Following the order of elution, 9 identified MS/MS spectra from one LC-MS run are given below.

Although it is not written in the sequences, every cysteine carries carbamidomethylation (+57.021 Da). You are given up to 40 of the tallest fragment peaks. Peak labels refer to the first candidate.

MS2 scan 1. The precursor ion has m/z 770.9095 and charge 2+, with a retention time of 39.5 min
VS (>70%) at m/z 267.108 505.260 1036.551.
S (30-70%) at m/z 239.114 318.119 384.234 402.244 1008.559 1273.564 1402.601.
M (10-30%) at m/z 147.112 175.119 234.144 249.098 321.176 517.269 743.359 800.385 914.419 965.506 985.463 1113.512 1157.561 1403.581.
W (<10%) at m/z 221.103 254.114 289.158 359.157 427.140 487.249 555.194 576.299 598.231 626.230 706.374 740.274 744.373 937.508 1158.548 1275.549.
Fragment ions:
b11: 1036.551
y5: 505.260
a11: 1008.559
b3: 384.234
y2: 234.144
b10: 965.506
y1: 147.112
y3: 321.176
y6: 576.299
int(PSSS): 359.157
y5-H2O: 487.249
Top hit: VQRPPSAASAAPSSSK - 90%
PTMs: none
Elemental formula: C64H109N21O23
Theoretical neutral mass: 1539.8005 Da
Residues whose order the peaks leave open: V1-R3, P4-A10, P12-S13

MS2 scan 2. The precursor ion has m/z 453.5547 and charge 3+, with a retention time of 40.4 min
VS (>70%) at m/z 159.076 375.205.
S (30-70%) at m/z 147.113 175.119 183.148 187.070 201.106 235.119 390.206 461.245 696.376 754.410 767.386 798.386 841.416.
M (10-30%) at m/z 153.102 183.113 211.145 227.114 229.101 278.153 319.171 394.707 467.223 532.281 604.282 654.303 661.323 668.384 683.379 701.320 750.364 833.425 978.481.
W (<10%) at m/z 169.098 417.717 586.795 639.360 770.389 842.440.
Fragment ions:
a2: 159.076
y3: 375.205
b2: 187.070
y1: 147.113
y7: 841.416
y2: 278.153
y8: 978.481
int(HSEL): 467.223
y10++: 586.795
Top hit: GEPPHSELHPMK - 99%
PTMs: none
Elemental formula: C59H91N17O18S
Theoretical neutral mass: 1357.6449 Da
Residues whose order the peaks leave open: G1-E2, S6-H9

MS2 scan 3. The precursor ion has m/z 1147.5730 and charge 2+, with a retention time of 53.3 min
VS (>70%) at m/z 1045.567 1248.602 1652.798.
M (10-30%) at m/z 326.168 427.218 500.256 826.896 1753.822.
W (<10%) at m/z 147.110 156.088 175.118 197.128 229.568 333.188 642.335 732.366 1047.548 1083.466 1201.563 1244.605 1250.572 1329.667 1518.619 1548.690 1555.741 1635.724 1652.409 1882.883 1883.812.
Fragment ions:
y15: 1652.798
int(PVET): 427.218
y4: 500.256
y16: 1753.822
y15++: 826.896
int(PVE): 326.168
y14: 1555.741
b6: 642.335
y17: 1882.883
y12: 1329.667
y1: 175.118
Top hit: SKPVETPPEQNGTLTSQPNNR - 90%
PTMs: none
Elemental formula: C95H156N30O36
Theoretical neutral mass: 2293.1299 Da
Residues whose order the peaks leave open: S1-V4, P8-E9, Q10-Q17, P18-N20

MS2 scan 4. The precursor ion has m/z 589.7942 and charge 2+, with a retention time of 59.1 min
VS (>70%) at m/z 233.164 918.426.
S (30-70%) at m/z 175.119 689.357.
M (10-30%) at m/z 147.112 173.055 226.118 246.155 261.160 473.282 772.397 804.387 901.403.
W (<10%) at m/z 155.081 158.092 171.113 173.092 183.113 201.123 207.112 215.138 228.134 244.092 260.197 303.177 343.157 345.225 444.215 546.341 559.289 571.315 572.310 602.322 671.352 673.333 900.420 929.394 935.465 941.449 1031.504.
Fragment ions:
y8: 918.426
a2: 233.164
y6: 689.357
y1: 175.119
y7: 804.387
y8-NH3: 901.403
b2: 261.160
y4: 473.282
y2: 246.155
y9: 1031.504
y1-NH3: 158.092
y5: 602.322
y3: 345.225
y8-H2O: 900.420
int(LN): 228.134
int(VA): 171.113
y6-H2O: 671.352
Top hit: FLNDSEQVAR - 99%
PTMs: none
Elemental formula: C50H79N15O18
Theoretical neutral mass: 1177.5728 Da
Residues whose order the peaks leave open: none

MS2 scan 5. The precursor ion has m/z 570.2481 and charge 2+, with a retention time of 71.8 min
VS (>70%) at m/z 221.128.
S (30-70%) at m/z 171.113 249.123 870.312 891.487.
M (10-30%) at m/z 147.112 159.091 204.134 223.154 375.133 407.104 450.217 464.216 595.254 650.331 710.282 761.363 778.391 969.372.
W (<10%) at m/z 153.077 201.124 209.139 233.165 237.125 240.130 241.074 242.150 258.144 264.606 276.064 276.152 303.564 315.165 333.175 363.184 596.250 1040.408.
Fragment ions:
y7: 870.312
b2: 171.113
y8: 969.372
y2: 204.134
y6: 710.282
y1: 147.112
int(CDM): 407.104
y4: 464.216
y5: 595.254
int(VCD): 375.133
int(CD): 276.064
y3-H2O: 315.165
y9: 1040.408
y3: 333.175
Top hit: VAVCDMMEGK - 99%
PTMs: only the fixed ones
Elemental formula: C45H78N12O16S3
Theoretical neutral mass: 1138.4821 Da
Residues whose order the peaks leave open: none

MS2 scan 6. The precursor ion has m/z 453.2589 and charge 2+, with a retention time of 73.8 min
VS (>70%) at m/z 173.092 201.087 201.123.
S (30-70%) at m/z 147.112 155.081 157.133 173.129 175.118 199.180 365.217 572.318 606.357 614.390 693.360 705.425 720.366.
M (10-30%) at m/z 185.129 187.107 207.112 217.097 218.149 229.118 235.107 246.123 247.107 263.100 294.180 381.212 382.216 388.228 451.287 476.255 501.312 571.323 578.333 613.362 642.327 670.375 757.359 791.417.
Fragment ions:
a2: 173.092
b2: 201.087
y1: 147.112
y5: 606.357
y6: 705.425
y3: 365.217
y2: 294.180
Top hit: AEVLQAFK - 99%
PTMs: none
Elemental formula: C42H68N10O12
Theoretical neutral mass: 904.5018 Da
Residues whose order the peaks leave open: A1-E2, L4-Q5

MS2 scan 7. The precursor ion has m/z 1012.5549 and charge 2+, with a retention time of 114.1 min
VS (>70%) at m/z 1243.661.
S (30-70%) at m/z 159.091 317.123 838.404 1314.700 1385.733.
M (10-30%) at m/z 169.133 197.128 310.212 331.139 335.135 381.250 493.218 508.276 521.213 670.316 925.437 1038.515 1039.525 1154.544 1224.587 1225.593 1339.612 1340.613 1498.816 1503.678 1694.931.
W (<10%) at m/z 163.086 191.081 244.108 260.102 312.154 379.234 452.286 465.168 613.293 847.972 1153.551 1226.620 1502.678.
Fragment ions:
y10: 1243.661
y12: 1385.733
y11: 1314.700
Imm-W: 159.091
int(PV): 197.128
int(PV-CO): 169.133
int(LPV): 310.212
y13: 1498.816
int(PVIA): 381.250
y15: 1694.931
b5-H2O: 508.276
int(PVIAA): 452.286
b3-H2O: 312.154
y15++: 847.972
Top hit: ESLPVIAAPSMWTRPQIK - 90%
PTMs: none
Elemental formula: C92H150N24O25S
Theoretical neutral mass: 2023.0925 Da
Residues whose order the peaks leave open: E1-L3, P4-V5, P9-K18

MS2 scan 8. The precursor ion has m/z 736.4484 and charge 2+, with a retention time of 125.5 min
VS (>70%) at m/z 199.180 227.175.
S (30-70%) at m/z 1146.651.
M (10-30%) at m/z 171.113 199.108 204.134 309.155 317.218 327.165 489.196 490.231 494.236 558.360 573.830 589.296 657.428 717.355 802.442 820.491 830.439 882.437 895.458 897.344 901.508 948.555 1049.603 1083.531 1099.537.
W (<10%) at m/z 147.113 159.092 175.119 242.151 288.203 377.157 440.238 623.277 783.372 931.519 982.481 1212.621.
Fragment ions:
b2: 227.175
a2: 199.180
y11: 1146.651
y8: 820.491
y6: 558.360
y2: 204.134
y10: 1049.603
int(IG): 171.113
y3: 317.218
y7: 657.428
int(PTQ): 327.165
int(PTQ-H2O): 309.155
y11++: 573.830
int(PTQY): 490.231
int(PTQYV): 589.296
int(PT): 199.108
y9: 948.555
y9-NH3: 931.519
y1: 147.113
int(GAI): 242.151
Top hit: LLVPTQYVGAIIGK - 99%
PTMs: none
Elemental formula: C70H118N16O18
Theoretical neutral mass: 1470.8810 Da
Residues whose order the peaks leave open: G9-I11

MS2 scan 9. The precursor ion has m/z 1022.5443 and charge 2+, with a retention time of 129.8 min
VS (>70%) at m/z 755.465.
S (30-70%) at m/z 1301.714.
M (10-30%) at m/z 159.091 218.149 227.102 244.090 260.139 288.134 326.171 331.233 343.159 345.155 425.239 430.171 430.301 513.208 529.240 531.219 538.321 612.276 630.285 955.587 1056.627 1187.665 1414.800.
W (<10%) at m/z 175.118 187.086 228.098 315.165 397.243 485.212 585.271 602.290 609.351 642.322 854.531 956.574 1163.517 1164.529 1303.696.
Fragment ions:
y7: 755.465
y12: 1301.714
y10: 1056.627
a2: 260.139
b2: 288.134
y13: 1414.800
b6-H2O: 612.276
int(VPE): 326.171
int(WGAD): 430.171
b5-H2O: 513.208
int(VPEV): 425.239
b3: 345.155
y9: 955.587
y11: 1187.665
b5: 531.219
y3: 331.233
y4: 430.301
int(PEVVL): 538.321
Imm-W: 159.091
b6: 630.285
int(GADV): 343.159
y2: 218.149
int(PE): 227.102
y8: 854.531
a6: 602.290
Top hit: TWGADVINMTTVPEVVLAK - 99%
PTMs: none
Elemental formula: C92H150N22O28S
Theoretical neutral mass: 2043.0711 Da
Residues whose order the peaks leave open: T1-W2, A4-D5, P13-V15, A18-K19

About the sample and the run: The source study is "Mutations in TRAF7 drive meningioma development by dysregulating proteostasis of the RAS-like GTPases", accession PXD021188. Sample origin: Homo sapiens. Sample details: material: primary meningeal cells; extract: tryptic digest, total proteome. Cleavage enzyme: trypsin. The data come from Q Exactive HF.